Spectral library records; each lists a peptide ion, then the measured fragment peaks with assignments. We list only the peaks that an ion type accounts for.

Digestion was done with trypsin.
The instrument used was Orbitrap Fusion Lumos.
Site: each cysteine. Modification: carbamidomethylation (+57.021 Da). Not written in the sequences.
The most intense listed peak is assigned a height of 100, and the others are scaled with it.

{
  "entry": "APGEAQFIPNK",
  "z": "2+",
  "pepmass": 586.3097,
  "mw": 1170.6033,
  "ions": [[129.102, 11, "y1-18"], [130.086, 4, "y1-17"], [141.102, 19, "a2"], [147.113, 7, "y1"], [155.081, 6, "internal PG"], [169.097, 10, "b2"], [187.071, 2, "internal GE"], [200.103, 4, "internal AQ"], [212.103, 14, "internal PN"], [226.118, 8, "b3"], [244.129, 3, "y2-17"], [258.108, 3, "internal GEA"], [261.155, 12, "y2"], [276.133, 2, "internal QF"], [284.123, 16, "internal PGE"], [327.168, 5, "a4"], [329.145, 2, "internal EAQ"], [340.197, 6, "y3-18"], [341.181, 13, "y3-17"], [347.170, 7, "internal AQF"], [355.161, 21, "b4"], [358.208, 100, "y3"], [389.217, 2, "internal QFI"], [426.198, 2, "b5"], [460.255, 3, "internal AQFI"], [471.292, 8, "y4"], [483.219, 10, "internal PGEAQ"], [541.779, 3, "y10-18^2"], [554.256, 5, "b6"], [618.360, 8, "y5"], [630.287, 15, "internal PGEAQF"], [673.327, 3, "a7"], [701.324, 10, "b7"], [729.395, 3, "y6-17"], [746.419, 6, "y6"], [786.415, 4, "a8"], [814.407, 10, "b8"], [817.456, 15, "y7"], [946.502, 5, "y8"], [1003.519, 27, "y9"], [1100.571, 46, "y10"], [1171.611, 9, "precursor"]]
}
Confidence: near certain, 99%

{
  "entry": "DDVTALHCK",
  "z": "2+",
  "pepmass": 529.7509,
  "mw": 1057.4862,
  "ions": [[110.071, 7, "imm H"], [129.102, 11, "y1-18"], [130.086, 2, "y1-17"], [147.113, 5, "y1"], [173.092, 2, "internal TA"], [173.128, 3, "internal VT-28"], [183.112, 2, "internal VT-18"], [201.123, 5, "internal VT"], [203.066, 14, "a2"], [231.061, 36, "b2"], [251.150, 2, "internal LH"], [289.132, 3, "y2-18"], [290.115, 2, "y2-17"], [298.097, 8, "internal HC"], [302.134, 5, "a3"], [307.143, 28, "y2"], [322.187, 6, "internal ALH"], [330.129, 11, "b3"], [411.180, 3, "internal LHC"], [413.166, 9, "b4-18"], [414.723, 8, "y7^2"], [423.234, 11, "internal TALH"], [426.192, 3, "y3-18"], [431.177, 7, "b4"], [444.202, 34, "y3"], [482.217, 3, "internal ALHC"], [484.203, 6, "b5-18"], [502.214, 3, "b5"], [557.286, 22, "y4"], [628.323, 41, "y5"], [711.359, 6, "y6-18"], [729.370, 100, "y6"], [810.430, 4, "y7-18"], [828.437, 14, "y7"], [925.450, 2, "y8-18"], [943.463, 4, "y8"], [1058.493, 12, "precursor"]]
}
Confidence: near certain, 99%